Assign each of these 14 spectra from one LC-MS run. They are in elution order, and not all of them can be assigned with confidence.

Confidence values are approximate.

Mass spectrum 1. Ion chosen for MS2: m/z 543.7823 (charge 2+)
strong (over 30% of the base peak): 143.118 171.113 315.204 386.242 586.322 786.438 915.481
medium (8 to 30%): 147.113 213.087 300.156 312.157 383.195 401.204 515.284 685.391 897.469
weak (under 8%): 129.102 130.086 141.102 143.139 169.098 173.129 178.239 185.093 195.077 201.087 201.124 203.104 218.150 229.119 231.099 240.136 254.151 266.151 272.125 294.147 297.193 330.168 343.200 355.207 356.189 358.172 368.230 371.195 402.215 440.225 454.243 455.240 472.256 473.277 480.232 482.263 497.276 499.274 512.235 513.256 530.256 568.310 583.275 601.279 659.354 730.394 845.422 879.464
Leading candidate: AVADADAAGVAR, probability 0.45
Assigned peaks:
ion	m/z
y7+	659.35
y8+	730.39
y9+	845.42
b2+	171.11
a2+	143.12

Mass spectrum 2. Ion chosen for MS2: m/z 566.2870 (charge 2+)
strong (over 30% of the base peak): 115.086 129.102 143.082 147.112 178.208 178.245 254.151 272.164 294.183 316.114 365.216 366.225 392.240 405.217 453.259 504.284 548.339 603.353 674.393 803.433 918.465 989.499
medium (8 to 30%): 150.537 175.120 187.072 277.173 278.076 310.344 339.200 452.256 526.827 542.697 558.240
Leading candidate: AAADEAVVTER, probability 0.99
Elemental formula: C46H78N14O19
Assigned peaks:
ion	m/z
y1+	175.12
y3+	405.22
y4+	504.28
y5+	603.35
y6+	674.39
y7+	803.43
y8+	918.47
y9+	989.50
b2+	143.08
a2+	115.09

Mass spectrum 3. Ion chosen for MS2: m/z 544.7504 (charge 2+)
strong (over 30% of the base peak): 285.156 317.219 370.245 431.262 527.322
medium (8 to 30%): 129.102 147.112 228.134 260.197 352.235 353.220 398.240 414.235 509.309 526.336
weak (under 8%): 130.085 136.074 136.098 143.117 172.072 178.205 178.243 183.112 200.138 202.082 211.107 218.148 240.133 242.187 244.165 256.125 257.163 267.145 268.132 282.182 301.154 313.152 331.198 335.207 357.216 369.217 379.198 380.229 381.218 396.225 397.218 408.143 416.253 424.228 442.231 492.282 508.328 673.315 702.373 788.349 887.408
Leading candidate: SNVDEYYAK, probability 0.90
Elemental formula: C48H69N11O18
Assigned peaks:
ion	m/z
y1+	147.11
y2+	218.15
y3+	381.22
y5+	673.32
y6+	788.35
y7+	887.41
b2+	202.08
b3+	301.15
y1-H2O+	129.10
y1-NH3+	130.09
y2-H2O+	200.14
Y immonium	136.07

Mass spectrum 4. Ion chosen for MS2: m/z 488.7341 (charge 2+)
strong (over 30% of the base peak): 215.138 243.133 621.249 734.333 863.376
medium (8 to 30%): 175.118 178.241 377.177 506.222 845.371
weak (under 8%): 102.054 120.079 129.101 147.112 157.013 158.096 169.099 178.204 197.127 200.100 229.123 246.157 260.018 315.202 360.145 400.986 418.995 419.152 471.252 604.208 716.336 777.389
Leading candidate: IELDESDR, probability 0.99
Elemental formula: C39H65N11O18
Assigned peaks:
ion	m/z
y1+	175.12
y3+	377.18
y4+	506.22
y5+	621.25
y6+	734.33
y7+	863.38
b2+	243.13
b4+	471.25
y7-H2O+	845.37
a2+	215.14
E immonium	102.05

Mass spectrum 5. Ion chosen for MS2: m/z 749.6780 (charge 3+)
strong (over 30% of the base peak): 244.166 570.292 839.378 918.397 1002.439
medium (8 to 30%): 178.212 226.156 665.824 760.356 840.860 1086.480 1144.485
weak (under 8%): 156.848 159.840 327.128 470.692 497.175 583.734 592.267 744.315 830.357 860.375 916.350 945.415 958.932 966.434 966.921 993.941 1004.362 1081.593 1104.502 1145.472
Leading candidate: not identified

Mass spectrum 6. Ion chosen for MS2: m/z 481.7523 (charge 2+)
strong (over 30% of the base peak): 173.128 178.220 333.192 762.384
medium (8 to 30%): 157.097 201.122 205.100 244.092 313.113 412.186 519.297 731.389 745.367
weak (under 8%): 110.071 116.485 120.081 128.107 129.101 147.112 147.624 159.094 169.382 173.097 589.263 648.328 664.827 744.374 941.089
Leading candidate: TVNESVWK, probability 0.90
Elemental formula: C43H67N11O14
Assigned peaks:
ion	m/z
y1+	147.11
y2+	333.19
y4+	519.30
y5+	648.33
y6+	762.38
b2+	201.12
y1-H2O+	129.10
y6-H2O+	744.37
a2+	173.13
internal-NE	244.09
W immonium	159.09

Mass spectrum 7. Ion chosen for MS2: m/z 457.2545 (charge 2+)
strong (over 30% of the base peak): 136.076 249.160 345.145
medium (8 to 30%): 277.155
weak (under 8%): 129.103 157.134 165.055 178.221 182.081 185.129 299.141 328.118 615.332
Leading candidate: ALNPEKEL, probability 0.65
Assigned peaks:
ion	m/z
y5+	615.33
b2+	185.13
a2+	157.13

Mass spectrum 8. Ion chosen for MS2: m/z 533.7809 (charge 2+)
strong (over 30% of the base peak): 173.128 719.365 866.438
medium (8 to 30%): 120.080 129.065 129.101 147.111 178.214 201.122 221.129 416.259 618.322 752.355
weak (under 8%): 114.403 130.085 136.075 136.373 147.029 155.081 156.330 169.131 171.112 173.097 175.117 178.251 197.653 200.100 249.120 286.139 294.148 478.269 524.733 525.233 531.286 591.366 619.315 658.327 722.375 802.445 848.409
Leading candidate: TVFTSDGALR, probability 0.98
Elemental formula: C46H75N13O16
Assigned peaks:
ion	m/z
y1+	175.12
y4+	416.26
y5+	531.29
y6+	618.32
y7+	719.37
y8+	866.44
b2+	201.12
a2+	173.13
internal-GA	129.07
internal-FT-CO	221.13
internal-FT	249.12
F immonium	120.08

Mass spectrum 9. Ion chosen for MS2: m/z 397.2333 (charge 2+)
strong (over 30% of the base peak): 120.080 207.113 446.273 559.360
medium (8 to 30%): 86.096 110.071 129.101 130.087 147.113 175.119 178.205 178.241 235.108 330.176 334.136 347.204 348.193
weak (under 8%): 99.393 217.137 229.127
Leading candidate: SFLVTAR, probability 0.70
Assigned peaks:
ion	m/z
y1+	175.12
y3+	347.20
y4+	446.27
y5+	559.36
b2+	235.11
b3+	348.19
y2-NH3+	229.13
a2+	207.11
L/I immonium	86.10
F immonium	120.08

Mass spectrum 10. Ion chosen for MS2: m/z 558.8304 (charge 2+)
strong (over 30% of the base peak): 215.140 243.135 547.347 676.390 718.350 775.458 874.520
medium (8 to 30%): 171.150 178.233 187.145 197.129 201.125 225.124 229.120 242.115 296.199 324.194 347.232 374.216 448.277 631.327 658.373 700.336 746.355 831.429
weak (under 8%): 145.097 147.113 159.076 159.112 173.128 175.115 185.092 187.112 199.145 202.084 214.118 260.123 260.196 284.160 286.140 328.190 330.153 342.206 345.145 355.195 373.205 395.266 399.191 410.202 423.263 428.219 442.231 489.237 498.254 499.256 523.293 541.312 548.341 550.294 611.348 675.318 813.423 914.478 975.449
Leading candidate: ELVVEVTSIK, probability 0.99
Elemental formula: C50H89N11O17
Assigned peaks:
ion	m/z
y1+	147.11
y2+	260.20
y3+	347.23
y4+	448.28
y5+	547.35
y6+	676.39
y7+	775.46
y8+	874.52
b2+	243.14
b3+	342.21
y6-H2O+	658.37
b2-H2O+	225.12
b3-H2O+	324.19
b4-H2O+	423.26
a2+	215.14
internal-VV-CO	171.15
internal-VT-CO	173.13
internal-VV	199.15
internal-VT	201.13
internal-VE	229.12
internal-VVE	328.19

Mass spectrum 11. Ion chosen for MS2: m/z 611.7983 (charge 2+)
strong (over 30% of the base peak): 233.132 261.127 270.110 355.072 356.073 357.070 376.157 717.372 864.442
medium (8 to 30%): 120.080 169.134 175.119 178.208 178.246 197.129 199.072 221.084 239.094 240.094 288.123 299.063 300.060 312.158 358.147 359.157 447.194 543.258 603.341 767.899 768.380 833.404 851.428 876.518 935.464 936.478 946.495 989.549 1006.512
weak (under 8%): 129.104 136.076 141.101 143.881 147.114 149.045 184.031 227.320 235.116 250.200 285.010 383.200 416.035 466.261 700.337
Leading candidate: DTAAFPASWTR, probability 0.90
Elemental formula: C55H79N15O17
Assigned peaks:
ion	m/z
y1+	175.12
y6+	717.37
y7+	864.44
y8+	935.46
y9+	1006.51
b3+	288.12
b4+	359.16
y6-NH3+	700.34
b2-H2O+	199.07
b3-H2O+	270.11
internal-PASWT	543.26
F immonium	120.08

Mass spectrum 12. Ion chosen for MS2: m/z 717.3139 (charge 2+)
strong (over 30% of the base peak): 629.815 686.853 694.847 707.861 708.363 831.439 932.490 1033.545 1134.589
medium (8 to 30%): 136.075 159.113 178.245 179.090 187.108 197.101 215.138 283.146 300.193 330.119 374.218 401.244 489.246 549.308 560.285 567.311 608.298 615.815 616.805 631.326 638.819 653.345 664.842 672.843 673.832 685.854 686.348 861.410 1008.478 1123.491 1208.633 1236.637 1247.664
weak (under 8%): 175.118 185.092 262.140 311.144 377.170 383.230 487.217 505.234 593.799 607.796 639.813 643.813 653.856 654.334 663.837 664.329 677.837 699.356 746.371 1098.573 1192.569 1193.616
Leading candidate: FYDFDQIQDDK, probability 0.90
Elemental formula: C65H88N14O23
Assigned peaks:
ion	m/z
y2+	262.14
y3+	377.17
y4+	505.23
y6+	746.37
y7+	861.41
y8+	1008.48
y9+	1123.49
b2+	311.14
y4-H2O+	487.22
a2+	283.15
Y immonium	136.08
Probably mixed in: SVITTTISAADAAGR, charge 2, m/z 717.39; its peaks: b3+ 300.19, y4+ 374.22, b4+ 401.24, y5+ 489.25, y6+ 560.29, y7+ 631.33, y9+ 831.44, y10+ 932.49, y11+ 1033.55, y12+ 1134.59

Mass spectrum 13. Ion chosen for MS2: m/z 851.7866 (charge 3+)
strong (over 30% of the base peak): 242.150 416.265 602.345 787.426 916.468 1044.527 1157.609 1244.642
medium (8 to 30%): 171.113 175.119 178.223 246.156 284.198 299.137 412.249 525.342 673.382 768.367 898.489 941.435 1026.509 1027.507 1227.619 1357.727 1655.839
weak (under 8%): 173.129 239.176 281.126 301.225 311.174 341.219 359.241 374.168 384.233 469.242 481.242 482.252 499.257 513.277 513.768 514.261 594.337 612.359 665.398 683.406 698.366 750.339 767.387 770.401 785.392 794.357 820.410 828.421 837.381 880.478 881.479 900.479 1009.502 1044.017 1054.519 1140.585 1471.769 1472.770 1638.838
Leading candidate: AVLQITGNTPSNLSIQENAWGLAR, probability 0.99
Elemental formula: C111H181N33O36
Assigned peaks:
ion	m/z
y1+	175.12
y2+	246.16
y3+	359.24
y4+	416.27
y5+	602.35
y6+	673.38
y7+	787.43
y8+	916.47
y9+	1044.53
y10+	1157.61
y11+	1244.64
y12+	1357.73
y13+	1471.77
y15+	1655.84
y15++	828.42
b2+	171.11
b3+	284.20
b4+	412.25
b5+	525.34
b7+	683.41
b9+	898.49
y7-NH3+	770.40
y9-H2O+	1026.51
y9-NH3+	1027.51
y9-H2O++	513.77
y9-NH3++	514.26
y10-NH3+	1140.59
y11-NH3+	1227.62
y15-NH3+	1638.84
b7-H2O+	665.40
b9-H2O+	880.48
b9-NH3+	881.48
internal-LQ	242.15
internal-PSN-H2O	281.13
internal-PSN	299.14
internal-VLQ	341.22
internal-TGNT	374.17
y13+ 13C	1472.77

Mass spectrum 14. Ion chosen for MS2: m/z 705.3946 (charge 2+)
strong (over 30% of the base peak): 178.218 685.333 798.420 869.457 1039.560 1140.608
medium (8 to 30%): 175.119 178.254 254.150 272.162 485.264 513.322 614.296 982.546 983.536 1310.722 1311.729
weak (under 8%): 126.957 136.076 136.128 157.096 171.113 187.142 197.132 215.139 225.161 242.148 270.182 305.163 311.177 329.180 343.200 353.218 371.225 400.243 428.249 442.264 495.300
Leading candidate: VGLTGLAIAEYFR, probability 0.99
Elemental formula: C66H104N16O18
Assigned peaks:
ion	m/z
y1+	175.12
y4+	614.30
y5+	685.33
y6+	798.42
y7+	869.46
y8+	982.55
y9+	1039.56
y10+	1140.61
y12+	1310.72
b2+	157.10
b3+	270.18
b4+	371.23
b5+	428.25
y2-NH3+	305.16
b4-H2O+	353.22
internal-GL	171.11
internal-LT	215.14
internal-GLA	242.15
internal-GLT-H2O	254.15
internal-GLT	272.16
internal-GLTG	329.18
internal-TGLA	343.20
Y immonium	136.08
y12+ 13C	1311.73

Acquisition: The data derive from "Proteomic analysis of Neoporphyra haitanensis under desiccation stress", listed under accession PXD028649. Source species: Pyropia haitanensis. The sample: material: thalli; treatment: hydrated (control). The digest was prepared with trypsin. Acquired on Orbitrap Fusion Lumos with HCD.